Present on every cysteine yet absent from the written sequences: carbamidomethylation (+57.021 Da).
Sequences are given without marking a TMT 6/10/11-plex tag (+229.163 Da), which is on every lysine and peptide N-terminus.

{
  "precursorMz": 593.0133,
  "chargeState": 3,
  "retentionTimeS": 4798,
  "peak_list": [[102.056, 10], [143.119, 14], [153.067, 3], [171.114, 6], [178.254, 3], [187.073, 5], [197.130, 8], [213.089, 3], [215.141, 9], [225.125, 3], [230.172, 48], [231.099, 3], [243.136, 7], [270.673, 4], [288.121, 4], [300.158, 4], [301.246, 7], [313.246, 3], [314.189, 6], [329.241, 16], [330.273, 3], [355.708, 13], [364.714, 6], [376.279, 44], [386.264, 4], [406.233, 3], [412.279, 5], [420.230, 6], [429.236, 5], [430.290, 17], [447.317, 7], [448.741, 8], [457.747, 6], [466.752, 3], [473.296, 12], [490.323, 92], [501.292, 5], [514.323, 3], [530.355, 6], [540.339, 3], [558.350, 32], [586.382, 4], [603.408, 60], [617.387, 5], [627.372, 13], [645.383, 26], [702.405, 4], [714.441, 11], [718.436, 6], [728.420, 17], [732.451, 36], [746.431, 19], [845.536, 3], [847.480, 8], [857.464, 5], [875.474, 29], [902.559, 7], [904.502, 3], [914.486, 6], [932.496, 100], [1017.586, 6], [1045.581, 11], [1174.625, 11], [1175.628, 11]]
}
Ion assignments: b7 (932.50), y2 (490.32), y3 (603.41), cleaved tag (230.17), y1 (376.28), y4 (732.45), b3 (558.35), b6 (875.47), b4 (645.38), b5 (746.43), b2 (430.29), b5-H2O (728.42), b1 (329.24), int GL-CO (143.12), b4-H2O (627.37), y2-NH3 (473.30), b8 (1045.58), b9 13C (1175.63), y4-H2O (714.44), b9 (1174.63), imm E (102.06), int LE-CO (215.14), a6 (847.48), y6 (902.56), a1 (301.25), int LE (243.14), int GL (171.11), a5 (718.44), a8 (1017.59), b7-H2O (914.49), a3 (530.36), b6-H2O (857.46), a4 (617.39), int EG (187.07), b2-H2O (412.28), int TEG (288.12), y3-NH3 (586.38), int EGL (300.16), b3-H2O (540.34), a7 (904.50), y5 (845.54), int TE (231.10), int TE-H2O (213.09), int LE-H2O (225.13)
Top hit: VTQSTEGLELNK 99%
Error: +8.2 ppm; Intensity explained: 88%; Cleavages seen: 11 of 11; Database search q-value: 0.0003; Precursor neutral mass: 1776.018 Da; Termini: one end was not made by the enzyme; Residues the ladder does not order: none

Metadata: The sample material stems from Desulfitobacterium hafniense DCB-2. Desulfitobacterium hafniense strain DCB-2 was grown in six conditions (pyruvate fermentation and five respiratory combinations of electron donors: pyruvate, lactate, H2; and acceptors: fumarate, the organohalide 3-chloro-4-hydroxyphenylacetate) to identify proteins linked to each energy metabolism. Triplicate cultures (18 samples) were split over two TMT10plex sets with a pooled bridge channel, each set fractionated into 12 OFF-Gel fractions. Sample details: strain: DCB-2; material: cells; extract: OFF-Gel peptide fraction; fraction: 02. enzyme=trypsin. Fragment spectra were generated by HCD and measured on Orbitrap Fusion Lumos.